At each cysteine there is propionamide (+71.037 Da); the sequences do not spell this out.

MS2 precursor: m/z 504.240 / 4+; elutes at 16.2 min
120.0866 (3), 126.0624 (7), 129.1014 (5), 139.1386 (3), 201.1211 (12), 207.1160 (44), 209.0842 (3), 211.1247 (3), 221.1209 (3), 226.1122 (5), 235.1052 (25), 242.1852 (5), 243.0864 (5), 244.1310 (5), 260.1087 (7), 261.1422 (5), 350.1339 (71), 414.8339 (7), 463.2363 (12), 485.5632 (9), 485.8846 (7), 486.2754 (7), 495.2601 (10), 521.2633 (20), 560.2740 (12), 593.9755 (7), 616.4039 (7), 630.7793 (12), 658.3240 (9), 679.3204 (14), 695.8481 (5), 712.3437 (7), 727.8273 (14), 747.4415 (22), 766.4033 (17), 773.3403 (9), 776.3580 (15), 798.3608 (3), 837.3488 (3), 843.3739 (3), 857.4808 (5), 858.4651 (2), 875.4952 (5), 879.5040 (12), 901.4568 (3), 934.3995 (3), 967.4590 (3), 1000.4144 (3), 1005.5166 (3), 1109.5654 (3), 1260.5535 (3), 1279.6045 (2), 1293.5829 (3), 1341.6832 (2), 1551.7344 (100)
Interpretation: SFDIPPPPM[+15.9949]DKDHPYNK (prob. 0.99)
Mods: oxidation on M9
Elemental formula: C91H132N22O28S
Theoretical neutral mass: 2012.9302 Da
Share of listed intensity explained: 63%
Bond coverage: 11 of 16
Observed mass: 2012.931 Da
Fragment annotation: y1-18 = 129.10; a2 = 207.12; b2 = 235.11; y2-17 = 244.13; y4^2 = 261.14; b3 = 350.13; y12^3 = 485.56; y4 = 521.26; b5 = 560.27; y10^2 = 630.78; y5 = 658.32; y11^2 = 679.32; y12^2 = 727.83; y6 = 773.34; y13^2 = 776.36; y7 = 901.46; b16^2 = 934.40; y10 = 1260.55; y13 = 1551.73

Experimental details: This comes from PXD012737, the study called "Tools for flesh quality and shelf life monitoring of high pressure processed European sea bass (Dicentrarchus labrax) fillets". The sample was taken from Dicentrarchus labrax. Conditions of this sample: run type: pooled QC. Protein digestion was performed with trypsin. Mass spectrometer: TripleTOF 5600.